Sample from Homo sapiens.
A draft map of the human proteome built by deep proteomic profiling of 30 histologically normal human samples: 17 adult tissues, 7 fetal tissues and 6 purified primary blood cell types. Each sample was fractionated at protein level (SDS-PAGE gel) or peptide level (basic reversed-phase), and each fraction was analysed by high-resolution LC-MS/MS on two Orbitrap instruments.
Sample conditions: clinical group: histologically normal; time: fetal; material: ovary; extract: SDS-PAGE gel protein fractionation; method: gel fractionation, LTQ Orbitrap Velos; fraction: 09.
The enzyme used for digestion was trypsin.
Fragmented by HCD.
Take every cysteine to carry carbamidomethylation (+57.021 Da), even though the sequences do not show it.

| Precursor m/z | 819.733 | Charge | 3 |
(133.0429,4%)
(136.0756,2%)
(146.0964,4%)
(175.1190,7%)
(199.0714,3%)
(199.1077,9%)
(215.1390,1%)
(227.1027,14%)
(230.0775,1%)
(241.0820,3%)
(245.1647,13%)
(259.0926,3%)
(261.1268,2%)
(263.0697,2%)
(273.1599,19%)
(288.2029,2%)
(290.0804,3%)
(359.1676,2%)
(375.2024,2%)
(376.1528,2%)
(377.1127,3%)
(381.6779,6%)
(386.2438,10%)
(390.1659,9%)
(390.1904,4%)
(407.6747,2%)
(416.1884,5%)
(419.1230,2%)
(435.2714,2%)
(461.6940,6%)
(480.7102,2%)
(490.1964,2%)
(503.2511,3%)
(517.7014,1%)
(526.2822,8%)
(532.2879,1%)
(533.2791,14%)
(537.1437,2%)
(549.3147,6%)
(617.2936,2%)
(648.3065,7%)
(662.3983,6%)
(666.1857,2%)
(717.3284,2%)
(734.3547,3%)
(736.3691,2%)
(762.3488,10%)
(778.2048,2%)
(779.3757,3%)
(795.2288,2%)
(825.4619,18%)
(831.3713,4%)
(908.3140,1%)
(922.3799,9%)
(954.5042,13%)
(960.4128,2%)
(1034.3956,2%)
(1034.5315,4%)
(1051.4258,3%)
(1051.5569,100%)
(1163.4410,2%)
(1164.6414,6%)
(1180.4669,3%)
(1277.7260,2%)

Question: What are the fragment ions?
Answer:
ion	m/z
y8	1051.5569
y6	825.4619
int PE	227.1027
b4	533.2791
y7	954.5042
b6	762.3488
int PE-CO	199.1077
int PEY	390.1659
b7	922.3799
y8++	526.2822
b5	648.3065
y1	175.1190
y5	662.3983
y9	1164.6414
y4	549.3147
imm(C(cam))	133.0429
y8-NH3	1034.5315
int EE	259.0926
a6	734.3547
int EE-H2O	241.0820
int IPEY	503.2511
b8	1051.4258
b9	1180.4669
int CE	290.0804
int CEE	419.1230
imm(Y)	136.0756
y10	1277.7260
y3	435.2714
int PEYLN	617.2936
y2	288.2029
int LNF	375.2024
b9-NH3	1163.4410
b8-NH3	1034.3956
y4-NH3	532.2879
int DN	230.0775

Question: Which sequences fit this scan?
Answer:
1. (ac)-VFIMDNCEELIPEYLNFIR, near certain, 99%

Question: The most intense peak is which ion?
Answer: Ion y8 is the peak at m/z 1051.5569: the last 8 residues (PEYLNFIR), charge 1+.